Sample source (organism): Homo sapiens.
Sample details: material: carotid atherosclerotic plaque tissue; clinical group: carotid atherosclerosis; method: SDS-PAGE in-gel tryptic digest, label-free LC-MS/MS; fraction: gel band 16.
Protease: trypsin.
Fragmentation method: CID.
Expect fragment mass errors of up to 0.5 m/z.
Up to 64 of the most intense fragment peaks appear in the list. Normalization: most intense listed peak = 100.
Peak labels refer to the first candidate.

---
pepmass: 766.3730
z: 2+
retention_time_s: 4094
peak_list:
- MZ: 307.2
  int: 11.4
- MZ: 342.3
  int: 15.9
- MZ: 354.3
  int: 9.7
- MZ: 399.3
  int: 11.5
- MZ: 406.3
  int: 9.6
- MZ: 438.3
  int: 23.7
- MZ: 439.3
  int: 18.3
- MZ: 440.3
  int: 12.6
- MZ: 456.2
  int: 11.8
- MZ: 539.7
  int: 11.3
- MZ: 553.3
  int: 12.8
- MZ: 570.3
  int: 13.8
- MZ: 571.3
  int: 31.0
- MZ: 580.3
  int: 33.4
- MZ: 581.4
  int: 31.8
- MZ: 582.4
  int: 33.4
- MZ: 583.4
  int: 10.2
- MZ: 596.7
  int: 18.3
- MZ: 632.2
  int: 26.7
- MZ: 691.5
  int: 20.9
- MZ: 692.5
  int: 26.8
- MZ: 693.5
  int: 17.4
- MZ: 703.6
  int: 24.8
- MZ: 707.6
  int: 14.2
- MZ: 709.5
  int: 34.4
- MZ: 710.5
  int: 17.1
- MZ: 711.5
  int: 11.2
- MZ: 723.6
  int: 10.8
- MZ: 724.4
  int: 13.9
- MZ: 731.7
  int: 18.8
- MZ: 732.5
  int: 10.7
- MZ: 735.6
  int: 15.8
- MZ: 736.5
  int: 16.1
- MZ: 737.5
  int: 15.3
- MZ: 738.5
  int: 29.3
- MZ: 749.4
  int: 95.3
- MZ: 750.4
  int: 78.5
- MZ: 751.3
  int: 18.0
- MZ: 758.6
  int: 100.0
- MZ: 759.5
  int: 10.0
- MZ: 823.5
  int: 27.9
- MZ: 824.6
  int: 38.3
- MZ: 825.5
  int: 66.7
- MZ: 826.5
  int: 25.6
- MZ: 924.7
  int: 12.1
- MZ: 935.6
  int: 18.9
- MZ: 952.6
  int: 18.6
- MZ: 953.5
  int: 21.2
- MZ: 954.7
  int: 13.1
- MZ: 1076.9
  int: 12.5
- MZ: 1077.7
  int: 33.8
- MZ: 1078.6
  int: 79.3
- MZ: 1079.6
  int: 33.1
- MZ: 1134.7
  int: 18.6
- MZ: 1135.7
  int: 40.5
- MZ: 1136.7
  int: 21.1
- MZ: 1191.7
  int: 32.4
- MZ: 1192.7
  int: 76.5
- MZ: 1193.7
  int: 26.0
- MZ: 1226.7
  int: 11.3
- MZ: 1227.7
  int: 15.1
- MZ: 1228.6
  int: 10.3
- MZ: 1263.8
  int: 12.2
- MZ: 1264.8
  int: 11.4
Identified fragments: b_10 at 709.5, y_4 at 580.3, y_7 at 823.5, b_7-H2O at 438.3, b_10-H2O at 691.5, b_13 at 952.6, b_10+i at 710.5, y_6 at 736.5, b_5 at 342.3, b_8 at 553.3, b_7 at 456.2, b_6 at 399.3, y_2 at 307.2, y_3 at 406.3
Call: AGAAAGGPGVSGVC(pam)VC(cam)K (about even, 40%)
Neutral mass: 1530.731 Da